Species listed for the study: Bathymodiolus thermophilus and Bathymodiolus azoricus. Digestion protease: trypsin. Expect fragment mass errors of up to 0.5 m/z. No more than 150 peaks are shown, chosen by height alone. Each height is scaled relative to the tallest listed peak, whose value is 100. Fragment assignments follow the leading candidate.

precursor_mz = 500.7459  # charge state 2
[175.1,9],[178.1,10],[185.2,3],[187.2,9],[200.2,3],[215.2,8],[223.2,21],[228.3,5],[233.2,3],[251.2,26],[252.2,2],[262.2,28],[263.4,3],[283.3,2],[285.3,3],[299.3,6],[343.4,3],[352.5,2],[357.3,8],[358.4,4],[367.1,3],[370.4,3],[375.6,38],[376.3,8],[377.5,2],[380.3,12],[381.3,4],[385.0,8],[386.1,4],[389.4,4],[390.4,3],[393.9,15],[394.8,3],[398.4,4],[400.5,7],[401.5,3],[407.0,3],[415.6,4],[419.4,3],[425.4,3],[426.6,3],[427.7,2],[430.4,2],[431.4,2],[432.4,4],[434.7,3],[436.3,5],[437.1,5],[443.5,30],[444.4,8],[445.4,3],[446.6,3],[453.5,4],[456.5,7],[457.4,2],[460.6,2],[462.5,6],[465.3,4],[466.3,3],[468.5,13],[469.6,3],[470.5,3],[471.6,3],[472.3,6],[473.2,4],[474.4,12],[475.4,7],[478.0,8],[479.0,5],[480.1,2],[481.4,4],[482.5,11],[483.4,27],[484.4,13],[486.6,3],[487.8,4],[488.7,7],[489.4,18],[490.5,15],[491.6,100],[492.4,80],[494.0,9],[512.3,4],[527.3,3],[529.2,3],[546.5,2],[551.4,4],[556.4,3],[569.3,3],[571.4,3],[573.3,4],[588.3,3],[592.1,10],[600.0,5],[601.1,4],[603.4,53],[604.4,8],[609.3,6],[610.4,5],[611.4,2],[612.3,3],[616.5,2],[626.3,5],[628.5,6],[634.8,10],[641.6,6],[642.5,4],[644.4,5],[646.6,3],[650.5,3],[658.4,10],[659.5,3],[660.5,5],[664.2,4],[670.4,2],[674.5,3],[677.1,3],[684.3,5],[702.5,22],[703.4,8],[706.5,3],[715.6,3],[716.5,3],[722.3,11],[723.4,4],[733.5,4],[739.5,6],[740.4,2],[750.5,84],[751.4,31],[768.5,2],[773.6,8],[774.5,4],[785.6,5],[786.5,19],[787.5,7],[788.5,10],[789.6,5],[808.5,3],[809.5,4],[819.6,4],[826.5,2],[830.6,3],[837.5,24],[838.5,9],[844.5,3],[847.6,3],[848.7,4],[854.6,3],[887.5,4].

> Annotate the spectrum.
175.1: y1
262.2: y2
489.4: y4
603.4: y5
750.5: y6
375.6: y6++
837.5: y7
251.2: b2
512.3: b4
626.3: b5
739.5: b6
826.5: b7
357.3: y3-H2O
380.3: b3-H2O
609.3: b5-NH3
722.3: b6-NH3
223.2: a2
491.6: p-H2O++
381.3: b3-H2O isotope
604.4: y5 isotope
723.4: b6-NH3 isotope
740.4: b6 isotope
751.4: y6 isotope
838.5: y7 isotope

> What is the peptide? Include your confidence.
1. YSFNNLSR 0.99

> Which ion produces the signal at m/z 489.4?
For m/z 489.4, the assignment is y4: the last 4 residues (NLSR), charge 1+.

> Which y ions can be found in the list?
y1, y2, y4, y5, y6 and y7.

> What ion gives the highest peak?
What appears at m/z 491.6 is p-H2O++, namely the whole peptide after loss of water.

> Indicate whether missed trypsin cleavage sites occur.
No missed cleavages.